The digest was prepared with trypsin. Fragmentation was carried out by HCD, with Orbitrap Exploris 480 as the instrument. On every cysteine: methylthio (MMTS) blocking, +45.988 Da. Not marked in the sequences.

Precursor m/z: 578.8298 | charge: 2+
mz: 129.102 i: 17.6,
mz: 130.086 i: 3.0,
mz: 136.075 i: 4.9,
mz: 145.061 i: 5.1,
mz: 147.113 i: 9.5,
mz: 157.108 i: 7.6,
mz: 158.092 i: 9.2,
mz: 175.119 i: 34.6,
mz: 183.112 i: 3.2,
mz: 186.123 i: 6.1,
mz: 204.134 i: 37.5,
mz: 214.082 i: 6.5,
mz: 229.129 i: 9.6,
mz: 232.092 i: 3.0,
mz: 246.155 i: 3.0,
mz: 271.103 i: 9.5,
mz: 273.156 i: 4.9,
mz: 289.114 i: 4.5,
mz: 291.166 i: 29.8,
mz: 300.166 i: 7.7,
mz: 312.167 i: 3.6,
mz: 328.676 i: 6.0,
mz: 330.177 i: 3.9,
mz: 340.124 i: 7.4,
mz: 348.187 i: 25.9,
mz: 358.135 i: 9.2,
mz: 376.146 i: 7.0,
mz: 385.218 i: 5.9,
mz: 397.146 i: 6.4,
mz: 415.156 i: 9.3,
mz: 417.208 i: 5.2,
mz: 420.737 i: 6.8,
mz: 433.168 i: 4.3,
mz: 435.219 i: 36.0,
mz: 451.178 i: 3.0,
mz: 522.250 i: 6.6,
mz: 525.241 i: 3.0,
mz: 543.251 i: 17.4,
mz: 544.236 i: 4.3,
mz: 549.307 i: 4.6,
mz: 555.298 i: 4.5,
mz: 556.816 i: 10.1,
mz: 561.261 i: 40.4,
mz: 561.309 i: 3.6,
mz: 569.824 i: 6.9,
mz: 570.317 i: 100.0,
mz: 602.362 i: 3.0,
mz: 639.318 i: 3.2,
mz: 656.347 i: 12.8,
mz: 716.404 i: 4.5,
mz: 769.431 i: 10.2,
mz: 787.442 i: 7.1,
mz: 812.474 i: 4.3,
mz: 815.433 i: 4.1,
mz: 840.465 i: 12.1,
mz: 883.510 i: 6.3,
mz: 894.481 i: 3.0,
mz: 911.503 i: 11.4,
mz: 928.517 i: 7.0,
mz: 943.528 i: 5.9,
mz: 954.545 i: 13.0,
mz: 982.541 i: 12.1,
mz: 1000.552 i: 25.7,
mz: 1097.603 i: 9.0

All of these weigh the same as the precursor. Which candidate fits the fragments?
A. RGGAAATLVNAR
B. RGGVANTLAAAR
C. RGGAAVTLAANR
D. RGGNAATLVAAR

B - RGGVANTLAAAR. b and y ions matched to peaks: 6 for A, 16 for B, 4 for C and 8 for D.

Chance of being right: 99%
Interpreted peaks:
y1: 175.119
y2: 246.155
y6: 602.362
y7: 716.404
y8: 787.442
y10: 943.528
y11: 1000.552
b6: 555.298
b7: 656.347
b7^2: 328.676
b8: 769.431
b8^2: 385.218
b9: 840.465
b9^2: 420.737
b10: 911.503
b11: 982.541
y1-H2O: 157.108
y1-NH3: 158.092
y2-NH3: 229.129
y3-NH3: 300.166
b7-NH3: 639.318
b10-NH3: 894.481
a9: 812.474
a10: 883.510
a11: 954.545
parent-H2O^2: 569.824
parent-NH3^2: 570.317